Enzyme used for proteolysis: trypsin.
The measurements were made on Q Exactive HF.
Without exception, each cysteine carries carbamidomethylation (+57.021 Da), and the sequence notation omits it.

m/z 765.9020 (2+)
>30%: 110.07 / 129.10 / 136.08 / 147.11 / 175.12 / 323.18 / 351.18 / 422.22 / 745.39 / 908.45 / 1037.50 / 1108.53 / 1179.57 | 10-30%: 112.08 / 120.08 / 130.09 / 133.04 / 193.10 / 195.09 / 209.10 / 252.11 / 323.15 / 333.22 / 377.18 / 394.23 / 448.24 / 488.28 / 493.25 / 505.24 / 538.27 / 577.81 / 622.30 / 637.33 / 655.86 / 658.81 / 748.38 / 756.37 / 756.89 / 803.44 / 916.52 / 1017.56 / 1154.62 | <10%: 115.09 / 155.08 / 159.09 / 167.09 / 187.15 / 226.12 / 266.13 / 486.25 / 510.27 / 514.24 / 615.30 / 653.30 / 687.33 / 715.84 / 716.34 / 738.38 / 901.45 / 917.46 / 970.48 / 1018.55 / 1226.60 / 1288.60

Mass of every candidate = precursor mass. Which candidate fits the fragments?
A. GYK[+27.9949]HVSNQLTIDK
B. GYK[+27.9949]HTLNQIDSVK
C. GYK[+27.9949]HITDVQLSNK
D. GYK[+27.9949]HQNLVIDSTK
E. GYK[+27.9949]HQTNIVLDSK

B (GYK[+27.9949]HTLNQIDSVK). The b and y ion matches total 7 for A, 11 for B, 7 for C, 7 for D and 8 for E.

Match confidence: probable, 90%
What each peak is: 110.07 -> imm H | 129.10 -> y1-H2O | 130.09 -> y1-NH3 | 136.08 -> imm Y | 147.11 -> y1 | 193.10 -> a2 | 333.22 -> y3 | 377.18 -> b3 | 448.24 -> y4 | 486.25 -> a4 | 514.24 -> b4 | 577.81 -> y10 2+ | 655.86 -> y11 2+ | 756.89 -> precursor-H2O 2+ | 916.52 -> y8 | 970.48 -> b8 | 1017.56 -> y9 | 1154.62 -> y10